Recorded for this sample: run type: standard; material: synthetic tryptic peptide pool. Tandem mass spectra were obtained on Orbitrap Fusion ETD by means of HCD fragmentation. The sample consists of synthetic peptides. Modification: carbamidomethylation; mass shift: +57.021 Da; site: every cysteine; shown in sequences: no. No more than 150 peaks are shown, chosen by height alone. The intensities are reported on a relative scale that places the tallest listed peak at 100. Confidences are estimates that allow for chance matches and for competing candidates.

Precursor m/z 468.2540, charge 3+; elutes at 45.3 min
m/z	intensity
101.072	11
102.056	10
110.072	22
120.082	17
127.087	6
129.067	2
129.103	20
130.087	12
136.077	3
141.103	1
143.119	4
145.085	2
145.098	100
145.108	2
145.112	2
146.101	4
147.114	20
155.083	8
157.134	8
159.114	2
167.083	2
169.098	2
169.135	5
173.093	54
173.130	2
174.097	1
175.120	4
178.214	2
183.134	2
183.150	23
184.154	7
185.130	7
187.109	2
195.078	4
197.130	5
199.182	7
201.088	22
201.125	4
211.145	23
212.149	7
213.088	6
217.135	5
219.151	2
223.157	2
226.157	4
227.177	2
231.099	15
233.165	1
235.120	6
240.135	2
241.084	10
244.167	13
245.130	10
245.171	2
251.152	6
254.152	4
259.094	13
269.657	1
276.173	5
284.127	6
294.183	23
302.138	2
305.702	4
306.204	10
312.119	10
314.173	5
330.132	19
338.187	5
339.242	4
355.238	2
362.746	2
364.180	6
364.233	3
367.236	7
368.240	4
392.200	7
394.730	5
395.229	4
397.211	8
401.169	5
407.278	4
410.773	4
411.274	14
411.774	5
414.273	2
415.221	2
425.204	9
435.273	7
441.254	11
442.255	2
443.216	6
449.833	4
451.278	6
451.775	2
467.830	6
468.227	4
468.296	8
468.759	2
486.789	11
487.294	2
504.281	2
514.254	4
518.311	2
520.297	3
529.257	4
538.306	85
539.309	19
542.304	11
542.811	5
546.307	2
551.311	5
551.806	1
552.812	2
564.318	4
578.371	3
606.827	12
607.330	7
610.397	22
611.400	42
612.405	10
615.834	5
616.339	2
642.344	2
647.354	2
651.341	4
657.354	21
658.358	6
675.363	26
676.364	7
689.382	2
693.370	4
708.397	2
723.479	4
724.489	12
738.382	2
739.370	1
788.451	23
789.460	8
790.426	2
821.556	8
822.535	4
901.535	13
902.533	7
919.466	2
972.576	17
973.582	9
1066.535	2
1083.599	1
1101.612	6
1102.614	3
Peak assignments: 147.114 = y1 +K, 294.183 = y2 +F, 441.254 = y3 +F, 538.306 = y4 +P, 269.657 = y4^2, 675.363 = y5 +H, 338.187 = y5^2, 788.451 = y6 +L, 394.730 = y6^2, 901.535 = y7 +L, 451.278 = y7^2, 972.576 = y8 +A, 486.789 = y8^2, 1101.612 = y9 +E, 551.311 = y9^2, 615.834 = y10^2 +E, 173.093 = b2 +TA, 302.138 = b3 +E, 129.103 = y1-18, 130.087 = y1-17, 276.173 = y2-18, 520.297 = y4-18, 1083.599 = y9-18, 542.304 = y9-18^2, 606.827 = y10-18^2, 642.344 = y11-18^2, 155.083 = b2-18, 284.127 = b3-18, 145.098 = a2, 157.134 = internal-AL-28, 185.130 = internal-AL, 199.182 = internal-LL-28, 201.088 = internal-AE, 217.135 = internal-PF-28, 223.157 = internal-LH-28, 227.177 = internal-LL, 231.099 = internal-EE-28, 235.120 = internal-HP, 241.084 = internal-EE-18, 245.130 = internal-PF, 251.152 = internal-LH, 259.094 = internal-EE, 312.119 = internal-AEE-18, 314.173 = internal-EAL, 330.132 = internal-AEE, 364.233 = internal-LLH, 392.200 = internal-PFF, 401.169 = internal-AEEA, 435.273 = internal-ALLH, 443.216 = internal-EEAL, 529.257 = internal-HPFF, 102.056 = imm. E, 110.072 = imm. H, 120.082 = imm. F, 146.101 = a2+i, 174.097 = b2+i, 395.229 = y6^2+i, 442.255 = y3+i, 451.775 = y7^2+i, 487.294 = y8^2+i, 539.309 = y4+i, 542.811 = y9-18^2+i, 551.806 = y9^2+i, 607.330 = y10-18^2+i, 616.339 = y10^2+i, 676.364 = y5+i, 789.460 = y6+i, 902.533 = y7+i, 973.582 = y8+i, 1102.614 = y9+i
Top candidate: TAEEALLHPFFK
Conf.: 99%
Modifications: none
Elemental formula: C67H99N15O18
Calculated monoisotopic mass: 1401.7293 Da
Share of listed intensity explained: 65%
Bond coverage: 10 of 11
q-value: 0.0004